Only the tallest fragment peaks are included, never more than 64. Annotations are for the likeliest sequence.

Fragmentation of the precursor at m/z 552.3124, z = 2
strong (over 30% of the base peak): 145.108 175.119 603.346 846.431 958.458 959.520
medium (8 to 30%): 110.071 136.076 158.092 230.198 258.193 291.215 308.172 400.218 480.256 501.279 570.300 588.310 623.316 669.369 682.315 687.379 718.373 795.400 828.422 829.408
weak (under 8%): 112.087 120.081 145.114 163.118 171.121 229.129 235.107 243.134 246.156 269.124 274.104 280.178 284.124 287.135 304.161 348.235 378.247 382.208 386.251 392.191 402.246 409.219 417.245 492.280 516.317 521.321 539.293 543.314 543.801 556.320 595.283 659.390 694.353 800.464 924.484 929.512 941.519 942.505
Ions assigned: {"175.12": "y1", "304.16": "y2", "417.25": "y3", "516.32": "y4", "603.35": "y5", "718.37": "y6", "846.43": "y7", "258.19": "b1", "386.25": "b2", "501.28": "b3", "588.31": "b4", "687.38": "b5", "800.46": "b6", "929.51": "b7", "158.09": "y1-NH3", "287.14": "y2-NH3", "400.22": "y3-NH3", "828.42": "y7-H2O", "829.41": "y7-NH3", "570.30": "b4-H2O", "669.37": "b5-H2O", "230.20": "a1", "543.80": "precursor-NH3++", "243.13": "int(LE)", "112.09": "R-NH3 immonium", "145.11": "intact tag"}
Putative peptide: (itraq4)-LQDSVLER - almost certain
Calculated monoisotopic mass: 1102.6104 Da | Mass error: -0.2 ppm | Backbone bonds with an ion: 7 of 7 | Protein match: Golgi phosphoprotein 3-like (Golph3l, Q8R088) | Measured neutral mass: 1102.610 Da

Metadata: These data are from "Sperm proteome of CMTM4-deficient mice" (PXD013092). Source species: Mus musculus. The peptides result from digestion with trypsin. Data were collected on Q Exactive.